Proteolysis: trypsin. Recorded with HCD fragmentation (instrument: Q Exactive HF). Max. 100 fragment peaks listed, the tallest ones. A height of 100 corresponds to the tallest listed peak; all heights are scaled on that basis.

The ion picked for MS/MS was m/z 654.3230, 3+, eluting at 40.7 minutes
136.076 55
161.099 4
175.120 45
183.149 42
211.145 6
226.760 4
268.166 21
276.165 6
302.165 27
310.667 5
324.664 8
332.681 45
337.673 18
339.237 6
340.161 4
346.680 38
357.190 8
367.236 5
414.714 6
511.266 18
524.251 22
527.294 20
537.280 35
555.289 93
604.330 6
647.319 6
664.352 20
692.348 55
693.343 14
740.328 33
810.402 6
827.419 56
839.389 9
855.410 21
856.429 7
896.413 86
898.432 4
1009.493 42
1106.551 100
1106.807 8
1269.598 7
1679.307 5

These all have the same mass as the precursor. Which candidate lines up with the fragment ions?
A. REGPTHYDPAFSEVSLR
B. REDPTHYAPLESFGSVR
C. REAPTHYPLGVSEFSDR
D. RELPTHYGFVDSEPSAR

REAPTHYPLGVSEFSDR, candidate C. The b and y ion matches total 1 for A, 1 for B, 13 for C and 1 for D.

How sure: very high
Peak annotations:
136.076,imm(Y)
175.120,y1+
183.149,PL-CO internal
211.145,PL internal
268.166,PLG internal
337.673,b6-H2O++
340.161,b3-NH3+
346.680,b6++
357.190,b3+
367.236,PLGV internal
511.266,HYPL internal
524.251,y4+
527.294,a5+
537.280,b5-H2O+
555.289,b5+
664.352,a6+
692.348,b6+
740.328,y6+
827.419,b15-H2O++
839.389,y7+
855.410,b7+
896.413,y8+
1009.493,y9+
1106.551,y10+
1269.598,y11+